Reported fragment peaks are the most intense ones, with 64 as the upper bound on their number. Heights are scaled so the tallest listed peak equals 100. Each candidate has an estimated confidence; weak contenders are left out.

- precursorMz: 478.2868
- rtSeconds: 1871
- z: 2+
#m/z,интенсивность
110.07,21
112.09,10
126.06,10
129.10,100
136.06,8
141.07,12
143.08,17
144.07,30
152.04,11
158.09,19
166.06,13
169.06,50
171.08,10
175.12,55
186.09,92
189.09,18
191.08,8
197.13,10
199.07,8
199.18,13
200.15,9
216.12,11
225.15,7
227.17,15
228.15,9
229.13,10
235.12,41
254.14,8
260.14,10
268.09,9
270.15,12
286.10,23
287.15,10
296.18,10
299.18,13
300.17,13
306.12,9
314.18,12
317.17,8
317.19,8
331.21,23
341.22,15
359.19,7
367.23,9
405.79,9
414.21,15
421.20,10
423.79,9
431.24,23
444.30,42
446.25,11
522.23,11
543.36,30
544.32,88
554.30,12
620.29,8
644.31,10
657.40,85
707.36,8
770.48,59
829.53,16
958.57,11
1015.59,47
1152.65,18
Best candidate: GQIIINAAR [99%]
Molecular formula: C41H74N14O12
Monoisotopic mass: 954.5611 Da
Mass error: -2.1 ppm
Intensity explained: 41%
Backbone bonds with an ion: 5 of 8
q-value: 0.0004
Protein's organism: Corynebacterium glutamicum
Order not fixed by the main ion series: G1-Q2, N6-A8
What each peak is:
158.09	a(2)
169.06	b(2)-NH3
175.12	y(1)
186.09	b(2)
228.15	y(2)-H2O
229.13	y(2)-NH3
299.18	b(3)
300.17	y(3)-NH3
341.22	int(IIN)
414.21	y(4)-NH3
431.24	y(4)
544.32	y(5)
657.40	y(6)
770.48	y(7)
Further peaks fit a co-eluting peptide: DTSMKVPHGETGKVIGVR [z=4] - y(3) 331.21, y(4) 444.30, y(5) 543.36, y(8) 829.53, y(9) 958.57, y(10) 1015.59, y(11) 1152.65

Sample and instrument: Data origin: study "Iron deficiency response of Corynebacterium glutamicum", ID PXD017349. The material is from Corynebacterium glutamicum ATCC 13032. The sample was digested using trypsin. Data were collected on TripleTOF 6600.